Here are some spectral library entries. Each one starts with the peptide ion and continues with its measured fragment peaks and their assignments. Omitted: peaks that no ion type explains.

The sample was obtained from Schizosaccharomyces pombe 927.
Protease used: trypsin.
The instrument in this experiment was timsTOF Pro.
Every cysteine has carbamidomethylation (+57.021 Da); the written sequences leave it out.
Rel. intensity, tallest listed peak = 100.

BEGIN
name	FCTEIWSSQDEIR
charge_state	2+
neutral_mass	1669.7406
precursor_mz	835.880
Peak,Mass,I(rel),annotation
1,1363.643,9,y11
2,1133.559,7,y9
3,1020.476,100,y8
4,827.365,3,parent-NH3++
5,762.338,4,y12++
6,747.363,41,y6
7,682.328,4,y11++
8,660.328,6,y5
9,651.278,32,b5
10,633.277,6,b5-H2O
11,623.283,11,y10-NH3++
12,538.194,63,b4
13,532.269,10,y4
14,520.183,19,b4-H2O
15,510.733,4,y8++
16,417.243,6,y3
17,409.148,6,b3
18,391.140,8,b3-H2O
19,308.106,20,b2
20,300.172,3,int IW
21,288.201,14,y2
22,280.107,5,a2
END
Chance of being right: 99%

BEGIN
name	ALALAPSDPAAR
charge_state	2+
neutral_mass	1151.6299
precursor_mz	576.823
Peak,Mass,I(rel),annotation
1,968.506,4,y10
2,897.473,9,y9
3,784.395,55,y8
4,767.371,3,y8-NH3
5,713.358,100,y7
6,696.330,10,y7-NH3
7,695.352,2,y7-H2O
8,616.313,14,y6
9,599.285,2,y6-NH3
10,539.243,3,int PSDPAA
11,529.263,4,y5
12,414.246,59,y4
13,397.218,12,y4-NH3
14,392.705,4,y8++
15,369.252,10,b4
16,357.183,4,y7++
17,282.183,3,int LAP
18,256.164,28,b3
END
Chance of being right: 99%

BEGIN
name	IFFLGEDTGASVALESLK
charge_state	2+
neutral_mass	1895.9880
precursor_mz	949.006
Peak,Mass,I(rel),annotation
1,1896.991,47,parent
2,1619.833,18,y16-NH3
3,1319.672,10,y13
4,974.562,14,y10
5,962.450,9,b9-H2O
6,940.483,9,parent-NH3++
7,940.005,8,parent-H2O++
8,923.457,9,b8
9,846.491,10,y8
10,822.406,6,b7
11,818.917,6,y16++
12,759.468,8,y7
13,745.384,12,y15++
14,736.384,9,y15-H2O++
15,707.376,14,b6
16,660.403,28,y6
17,589.355,17,y5
18,578.328,7,b5
19,521.306,22,b4
20,447.225,7,int FLGE
21,408.227,100,b3
22,261.157,27,b2
23,233.165,23,a2
END
Chance of being right: 99%

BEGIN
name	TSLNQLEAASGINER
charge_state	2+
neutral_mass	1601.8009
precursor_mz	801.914
Peak,Mass,I(rel),annotation
1,1059.549,17,y10
2,1042.503,17,y10-NH3
3,946.459,92,y9
4,928.473,10,b9
5,840.414,8,b8-NH3
6,817.414,100,y8
7,768.387,11,b7-H2O
8,742.860,9,y14-NH3++
9,675.344,77,y6
10,657.343,11,y6-H2O
11,642.819,19,y12-NH3++
12,588.314,18,y5
13,544.268,16,b5
14,526.260,30,b5-H2O
15,418.205,34,y3
16,416.212,28,b4
17,284.160,9,b3-H2O
END
Chance of being right: 99%

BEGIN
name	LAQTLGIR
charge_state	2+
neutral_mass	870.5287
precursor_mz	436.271
Peak,Mass,I(rel),annotation
1,758.457,100,y7
2,741.433,26,y7-NH3
3,740.458,8,y7-H2O
4,687.415,84,y6
5,559.359,48,y5
6,541.342,4,y5-H2O
7,458.307,18,y4
8,441.282,10,y4-NH3
9,345.230,14,y3
10,271.183,5,y2-NH3
END
Chance of being right: 99%

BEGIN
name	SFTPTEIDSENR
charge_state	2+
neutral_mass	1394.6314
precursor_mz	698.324
Peak,Mass,I(rel),annotation
1,1161.528,2,y10
2,1143.526,21,y10-H2O
3,1060.487,100,y9
4,1042.471,4,y9-H2O
5,963.438,9,y8
6,945.421,2,y8-H2O
7,862.392,21,y7
8,844.376,2,y7-H2O
9,758.375,1,b7-H2O
10,733.348,22,y6
11,620.263,26,y5
12,581.271,20,y10++
13,522.230,1,y9-NH3++
14,505.238,14,y4
15,487.219,1,y4-H2O
16,473.219,3,y8-H2O++
17,441.234,2,int PTEI
18,336.154,8,b3
19,328.151,4,int PTE
20,318.145,1,b3-H2O
21,289.160,2,y2
22,235.111,3,b2
23,207.110,3,a2
END
Chance of being right: 99%